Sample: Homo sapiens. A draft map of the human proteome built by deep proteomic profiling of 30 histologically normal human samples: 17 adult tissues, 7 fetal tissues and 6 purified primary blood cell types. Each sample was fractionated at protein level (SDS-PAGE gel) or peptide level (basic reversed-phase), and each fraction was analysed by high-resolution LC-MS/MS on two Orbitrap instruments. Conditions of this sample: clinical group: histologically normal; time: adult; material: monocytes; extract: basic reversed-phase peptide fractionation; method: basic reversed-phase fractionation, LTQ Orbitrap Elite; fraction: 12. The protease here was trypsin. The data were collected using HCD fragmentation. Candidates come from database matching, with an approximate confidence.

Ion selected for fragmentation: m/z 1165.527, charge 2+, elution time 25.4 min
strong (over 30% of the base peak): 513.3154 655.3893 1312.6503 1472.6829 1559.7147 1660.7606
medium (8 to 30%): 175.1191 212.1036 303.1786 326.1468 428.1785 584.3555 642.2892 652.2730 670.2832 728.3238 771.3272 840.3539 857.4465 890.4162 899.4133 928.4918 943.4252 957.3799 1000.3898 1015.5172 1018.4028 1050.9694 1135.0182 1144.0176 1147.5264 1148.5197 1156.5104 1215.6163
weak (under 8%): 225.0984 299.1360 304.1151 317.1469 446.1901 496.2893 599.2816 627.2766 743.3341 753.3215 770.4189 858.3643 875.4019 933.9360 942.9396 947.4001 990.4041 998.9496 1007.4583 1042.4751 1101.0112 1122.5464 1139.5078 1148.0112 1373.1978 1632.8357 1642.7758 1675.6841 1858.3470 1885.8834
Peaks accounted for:
y1 175.1191
y2 303.1786
y4 513.3154
y5 584.3555
y6 655.3893
y7 770.4189
y8 857.4465
y9 928.4918
y10 1015.5172
y12 1215.6163
y13 1312.6503
y14 1472.6829
y15 1559.7147
y16 1660.7606
y17^2+ 899.4133
y18^2+ 942.9396
y19^2+ 1007.4583
y20^2+ 1050.9694
b3 317.1469
b4 446.1901
b6 670.2832
b7 771.3272
b8 858.3643
b9 1018.4028
y4-NH3 496.2893
y14-NH3^2+ 728.3238
y16-H2O 1642.7758
y17-H2O^2+ 890.4162
y18-H2O^2+ 933.9360
y19-NH3^2+ 998.9496
b2-H2O 212.1036
b3-H2O 299.1360
b4-H2O 428.1785
b6-H2O 652.2730
b7-H2O 753.3215
b8-H2O 840.3539
b9-H2O 1000.3898
a6 642.2892
a7 743.3341
a9 990.4041
parent-H2O^2+ 1156.5104
SH internal 225.0984
SES internal 304.1151
SHT internal 326.1468
Sequences that fit: {"[Carbamyl]-SVSESHTSC[Carbamidomethyl]PAESASDAAPLQR": "90%"}
Formula: C92H148N30O39S; Calculated mass: 2329.0241 Da; Bond coverage: 18 of 21; Protein match: TBC1 domain family member 22A (TBC1D22A, Q8WUA7); Location: 143-164; Organism: Homo sapiens; Precursor neutral mass: 2329.039 Da